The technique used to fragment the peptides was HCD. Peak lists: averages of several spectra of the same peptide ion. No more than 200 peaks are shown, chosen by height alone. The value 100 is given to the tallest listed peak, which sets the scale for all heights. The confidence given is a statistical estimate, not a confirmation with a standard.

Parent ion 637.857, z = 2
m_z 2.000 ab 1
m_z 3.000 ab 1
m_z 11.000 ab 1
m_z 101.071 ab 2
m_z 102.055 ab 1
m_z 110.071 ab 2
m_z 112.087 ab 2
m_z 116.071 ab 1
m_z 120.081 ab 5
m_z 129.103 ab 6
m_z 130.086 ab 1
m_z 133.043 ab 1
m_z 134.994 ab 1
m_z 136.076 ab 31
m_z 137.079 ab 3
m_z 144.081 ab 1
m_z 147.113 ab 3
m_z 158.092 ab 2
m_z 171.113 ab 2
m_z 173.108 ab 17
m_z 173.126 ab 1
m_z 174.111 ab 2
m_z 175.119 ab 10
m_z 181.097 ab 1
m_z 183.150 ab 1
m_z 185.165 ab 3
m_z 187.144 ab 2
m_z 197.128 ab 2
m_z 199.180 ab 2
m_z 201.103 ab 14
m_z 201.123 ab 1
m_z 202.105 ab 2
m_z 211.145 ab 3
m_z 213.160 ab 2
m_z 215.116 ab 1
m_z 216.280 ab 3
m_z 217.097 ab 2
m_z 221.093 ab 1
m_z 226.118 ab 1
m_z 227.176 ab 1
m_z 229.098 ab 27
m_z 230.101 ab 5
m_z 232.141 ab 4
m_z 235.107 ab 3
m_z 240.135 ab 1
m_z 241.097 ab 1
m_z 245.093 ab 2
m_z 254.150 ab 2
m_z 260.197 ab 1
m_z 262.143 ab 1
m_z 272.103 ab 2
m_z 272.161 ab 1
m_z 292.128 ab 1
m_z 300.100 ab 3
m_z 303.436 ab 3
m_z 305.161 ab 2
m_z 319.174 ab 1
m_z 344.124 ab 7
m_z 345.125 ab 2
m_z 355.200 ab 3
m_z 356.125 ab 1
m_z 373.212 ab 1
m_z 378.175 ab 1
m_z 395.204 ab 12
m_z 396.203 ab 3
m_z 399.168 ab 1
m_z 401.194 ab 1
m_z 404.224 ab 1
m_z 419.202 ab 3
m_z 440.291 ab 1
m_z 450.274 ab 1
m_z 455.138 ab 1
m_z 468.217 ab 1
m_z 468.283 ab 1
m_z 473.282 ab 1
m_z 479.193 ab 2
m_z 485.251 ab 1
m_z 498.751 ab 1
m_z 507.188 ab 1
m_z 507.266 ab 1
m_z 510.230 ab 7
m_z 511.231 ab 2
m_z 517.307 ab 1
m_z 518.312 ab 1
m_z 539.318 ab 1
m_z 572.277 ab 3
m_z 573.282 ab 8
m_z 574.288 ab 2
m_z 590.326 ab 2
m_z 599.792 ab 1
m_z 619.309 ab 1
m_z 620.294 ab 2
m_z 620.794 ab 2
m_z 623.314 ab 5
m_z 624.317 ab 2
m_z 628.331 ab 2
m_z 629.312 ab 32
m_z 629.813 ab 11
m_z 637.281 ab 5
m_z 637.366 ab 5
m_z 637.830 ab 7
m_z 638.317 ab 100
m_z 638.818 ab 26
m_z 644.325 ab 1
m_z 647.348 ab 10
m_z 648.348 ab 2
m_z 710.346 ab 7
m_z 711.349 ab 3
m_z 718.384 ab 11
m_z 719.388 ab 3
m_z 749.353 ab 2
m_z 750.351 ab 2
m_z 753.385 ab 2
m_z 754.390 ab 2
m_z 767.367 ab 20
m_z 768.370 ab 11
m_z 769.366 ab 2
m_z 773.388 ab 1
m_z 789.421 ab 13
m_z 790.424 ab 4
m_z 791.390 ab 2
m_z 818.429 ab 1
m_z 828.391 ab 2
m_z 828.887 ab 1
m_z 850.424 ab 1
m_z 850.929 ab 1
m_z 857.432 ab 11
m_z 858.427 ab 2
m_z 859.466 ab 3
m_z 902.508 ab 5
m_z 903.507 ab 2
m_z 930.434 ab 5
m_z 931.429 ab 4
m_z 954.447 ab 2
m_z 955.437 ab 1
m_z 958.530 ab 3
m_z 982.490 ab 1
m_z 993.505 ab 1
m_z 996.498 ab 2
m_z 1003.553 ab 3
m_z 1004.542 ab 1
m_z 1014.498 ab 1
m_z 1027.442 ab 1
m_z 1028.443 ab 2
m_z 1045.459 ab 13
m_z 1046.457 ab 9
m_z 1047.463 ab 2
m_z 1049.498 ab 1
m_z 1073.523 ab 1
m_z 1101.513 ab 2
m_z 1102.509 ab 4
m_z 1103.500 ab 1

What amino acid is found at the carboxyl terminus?
Residue: arginine (R).

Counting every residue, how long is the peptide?
Residue count: 14.

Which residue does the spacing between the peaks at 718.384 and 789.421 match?
That is a gap of 71.037, so it matches alanine (A) (residue mass 71.037).

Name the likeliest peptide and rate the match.
GTLTLAAGGSLS(me)GR - confident

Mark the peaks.
175.12 [y1], 232.14 [y2], 590.33 [y6], 647.35 [y7], 718.38 [y8], 789.42 [y9], 902.51 [y10], 1003.55 [y11], 272.16 [b3], 373.21 [b4], 158.09 [y1-NH3], 215.12 [y2-NH3], 254.15 [b3-H2O], 355.20 [b4-H2O], 468.28 [b5-H2O], 539.32 [b6-H2O], 112.09 [Imm-R-NH3], 648.35 [y7 13C], 719.39 [y8 13C], 790.42 [y9 13C], 903.51 [y10 13C], 1004.54 [y11 13C]